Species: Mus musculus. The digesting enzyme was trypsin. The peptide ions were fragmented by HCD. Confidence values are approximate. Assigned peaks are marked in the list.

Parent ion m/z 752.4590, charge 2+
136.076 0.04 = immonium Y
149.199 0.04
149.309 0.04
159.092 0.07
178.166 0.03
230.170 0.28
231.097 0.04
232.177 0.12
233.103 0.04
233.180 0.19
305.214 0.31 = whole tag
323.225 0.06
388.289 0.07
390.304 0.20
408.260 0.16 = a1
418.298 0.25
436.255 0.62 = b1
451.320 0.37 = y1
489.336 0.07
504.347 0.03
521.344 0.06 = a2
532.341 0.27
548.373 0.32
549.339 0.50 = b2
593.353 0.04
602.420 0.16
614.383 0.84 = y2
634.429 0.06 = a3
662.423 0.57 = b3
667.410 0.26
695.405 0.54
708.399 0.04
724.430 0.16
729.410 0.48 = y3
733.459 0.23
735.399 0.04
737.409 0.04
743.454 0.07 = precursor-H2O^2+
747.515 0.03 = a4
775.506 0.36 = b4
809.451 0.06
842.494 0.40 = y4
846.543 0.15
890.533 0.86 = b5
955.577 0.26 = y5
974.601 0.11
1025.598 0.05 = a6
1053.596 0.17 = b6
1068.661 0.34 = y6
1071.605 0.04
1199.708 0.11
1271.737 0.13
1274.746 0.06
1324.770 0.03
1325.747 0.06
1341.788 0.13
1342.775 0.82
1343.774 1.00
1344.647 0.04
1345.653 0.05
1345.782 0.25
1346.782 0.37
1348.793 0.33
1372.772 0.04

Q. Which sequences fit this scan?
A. (+304.21)-MLLIDYK(+304.21), secure, 99%